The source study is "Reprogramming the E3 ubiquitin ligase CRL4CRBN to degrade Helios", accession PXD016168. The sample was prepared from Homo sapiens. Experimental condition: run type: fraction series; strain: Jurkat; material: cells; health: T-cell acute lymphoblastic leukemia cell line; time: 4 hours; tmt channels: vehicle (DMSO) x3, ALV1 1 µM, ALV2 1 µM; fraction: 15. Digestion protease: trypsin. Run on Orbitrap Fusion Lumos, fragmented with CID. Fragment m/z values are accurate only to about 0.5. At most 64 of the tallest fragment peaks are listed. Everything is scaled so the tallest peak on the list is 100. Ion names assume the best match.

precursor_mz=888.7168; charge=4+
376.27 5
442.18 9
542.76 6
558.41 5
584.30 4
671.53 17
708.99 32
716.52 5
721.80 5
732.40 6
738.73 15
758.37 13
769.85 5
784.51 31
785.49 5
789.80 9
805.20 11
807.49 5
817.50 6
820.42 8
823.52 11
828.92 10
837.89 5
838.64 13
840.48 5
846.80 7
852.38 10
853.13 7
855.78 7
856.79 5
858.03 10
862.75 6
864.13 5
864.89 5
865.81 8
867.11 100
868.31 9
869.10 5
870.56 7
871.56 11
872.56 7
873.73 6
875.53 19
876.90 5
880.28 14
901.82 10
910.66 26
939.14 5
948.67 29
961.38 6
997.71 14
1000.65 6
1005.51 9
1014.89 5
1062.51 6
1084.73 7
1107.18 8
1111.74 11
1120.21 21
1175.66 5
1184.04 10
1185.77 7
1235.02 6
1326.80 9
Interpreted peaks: 376.27 y1, 558.41 b3, 671.53 b4, 708.99 y16^3 or y10^2, 784.51 b5, 785.49 b5 isotope, 789.80 y18^3, 823.52 y19^3, 828.92 b13^2, 838.64 y12^2, 858.03 y13-H2O^2, 867.11 y13^2, 901.82 b14-H2O^2, 910.66 b14^2, 939.14 b15^2, 948.67 y14^2, 997.71 b7, 1005.51 y15^2, 1062.51 y16^2, 1084.73 b8, 1120.21 y17^2, 1184.04 y18^2, 1185.77 b9
Best candidate: [+229.1629]-SQLLLVNSTQDNNYGC[+57.0215]VPLLEDSETRK[+229.1629]
Match confidence: 0.99
Modifications: a TMT 6/10/11-plex tag on the N-terminus, carbamidomethylation on C16 and a TMT 6/10/11-plex tag on K27 | Calculated monoisotopic mass: 3550.8343 Da | Bonds covered: 13 of 26 | Protein match: TRAF family member-associated NF-kappa-B activator (TANK, Q92844) | Location: 60-86